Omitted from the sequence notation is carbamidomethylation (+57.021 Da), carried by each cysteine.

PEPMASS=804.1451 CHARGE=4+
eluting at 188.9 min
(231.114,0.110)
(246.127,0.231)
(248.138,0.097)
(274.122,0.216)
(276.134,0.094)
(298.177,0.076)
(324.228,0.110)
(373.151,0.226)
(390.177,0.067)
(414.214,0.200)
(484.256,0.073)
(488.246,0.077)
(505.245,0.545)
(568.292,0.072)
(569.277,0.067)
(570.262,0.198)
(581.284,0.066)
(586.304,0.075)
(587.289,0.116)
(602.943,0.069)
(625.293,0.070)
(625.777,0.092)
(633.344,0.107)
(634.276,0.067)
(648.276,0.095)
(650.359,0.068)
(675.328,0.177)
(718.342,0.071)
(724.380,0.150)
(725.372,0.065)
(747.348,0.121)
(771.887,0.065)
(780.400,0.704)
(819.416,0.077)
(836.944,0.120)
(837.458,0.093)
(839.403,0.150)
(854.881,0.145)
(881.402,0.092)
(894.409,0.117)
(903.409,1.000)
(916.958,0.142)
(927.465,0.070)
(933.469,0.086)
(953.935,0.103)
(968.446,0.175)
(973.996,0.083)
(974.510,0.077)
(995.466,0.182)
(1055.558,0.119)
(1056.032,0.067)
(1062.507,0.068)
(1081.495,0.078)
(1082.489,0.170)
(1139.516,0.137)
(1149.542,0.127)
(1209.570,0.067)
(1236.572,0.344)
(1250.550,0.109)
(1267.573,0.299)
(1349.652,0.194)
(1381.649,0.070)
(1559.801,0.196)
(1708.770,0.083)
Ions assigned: IC-CO internal (246.127), IC internal (274.122), LPI internal (324.228), y_3-H2O (390.177), b_3 (414.214), ICLP internal (484.256), y_12 3+ (488.246), y_4 (505.245), b_10 2+ (570.262), b_11-H2O 2+ (625.293), b_11-NH3 2+ (625.777), y_5 (633.344), y_11 2+ (675.328), b_6 (724.380), y_13-NH3 2+ (771.887), y_13 2+ (780.400), y_6 (819.416), y_14 2+ (836.944), b_7 (839.403), y_15 2+ (916.958), y_7 (933.469), b_8 (968.446), y_8 (1062.507), b_9 (1082.489), b_10 (1139.516), y_9 (1149.542), y_10 (1236.572), b_11-NH3 (1250.550), b_11 (1267.573), y_11 (1349.652), y_13 (1559.801)
Match: IYHPNVDENGQICLPIISSENWKPCTK isolated at M+1 (confidence 90%)
Mods: only the fixed ones
Theoretical neutral mass: 3211.5431 Da
Explained intensity: 58%
Backbone bonds with an ion: 19 of 26
Protein match: Ubiquitin/ISG15-conjugating enzyme E2 L6 (UBE2L6, O14933)
Protein positions: 74-100
Neutral mass: 3212.551 Da (M+1 peak)
Order not fixed by the main ion series: I1-H3, P4-V6, P24-K27

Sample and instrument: Sample species: Homo sapiens. Sample conditions: material: high-grade serous ovarian tumour tissue; clinical group: high-grade serous ovarian cancer. The enzyme used for digestion was trypsin. The data were collected using HCD fragmentation.